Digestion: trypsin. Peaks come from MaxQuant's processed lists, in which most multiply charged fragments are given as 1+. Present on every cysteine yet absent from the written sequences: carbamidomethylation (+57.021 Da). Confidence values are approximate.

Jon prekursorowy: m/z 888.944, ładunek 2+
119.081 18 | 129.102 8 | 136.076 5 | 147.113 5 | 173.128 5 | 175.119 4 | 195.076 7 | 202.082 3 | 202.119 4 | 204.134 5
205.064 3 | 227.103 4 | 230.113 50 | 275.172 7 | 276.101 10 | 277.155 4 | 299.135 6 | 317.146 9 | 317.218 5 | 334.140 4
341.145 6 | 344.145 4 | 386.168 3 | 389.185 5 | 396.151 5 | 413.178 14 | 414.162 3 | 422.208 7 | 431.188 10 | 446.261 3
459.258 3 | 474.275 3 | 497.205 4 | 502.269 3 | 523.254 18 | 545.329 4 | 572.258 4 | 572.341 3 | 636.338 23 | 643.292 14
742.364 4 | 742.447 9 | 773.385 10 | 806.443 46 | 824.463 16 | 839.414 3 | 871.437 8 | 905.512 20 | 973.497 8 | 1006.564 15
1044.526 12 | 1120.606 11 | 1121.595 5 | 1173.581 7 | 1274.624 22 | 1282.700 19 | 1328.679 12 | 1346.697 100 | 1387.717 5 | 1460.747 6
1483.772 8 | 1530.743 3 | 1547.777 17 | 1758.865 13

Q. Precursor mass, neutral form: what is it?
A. In daltons, 1775.873, from (m/z − 1.00728) × 2.

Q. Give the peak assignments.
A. y13 (1346.697), b2 (230.113), y8 (806.443), y6 (636.338), y9 (905.512), y13-CH4SO (1282.700), y5 (523.254), y15 (1547.777), y10 (1006.564), b4-H2O (413.178), y13-H2O (1328.679), y11 (1120.606), internal M(ox)AG (276.101), b4 (431.188), b3 (317.146), y8-CH4SO (742.447), y15-CH4SO (1483.772), y1-H2O (129.102), y3 (275.172), y4 (422.208), b3-H2O (299.135), internal NPE (341.145), y14 (1460.747), y1 (147.113), y2 (204.134), a2 (202.119), internal PE (227.103), internal SN (202.082), y15-NH3 (1530.743), b4-NH3 (414.162), y5-CH4SO (459.258), y6-CH4SO (572.341)

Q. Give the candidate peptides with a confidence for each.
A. TQSNPENTVGILTM(ox)AGK
Assignment confidence: firm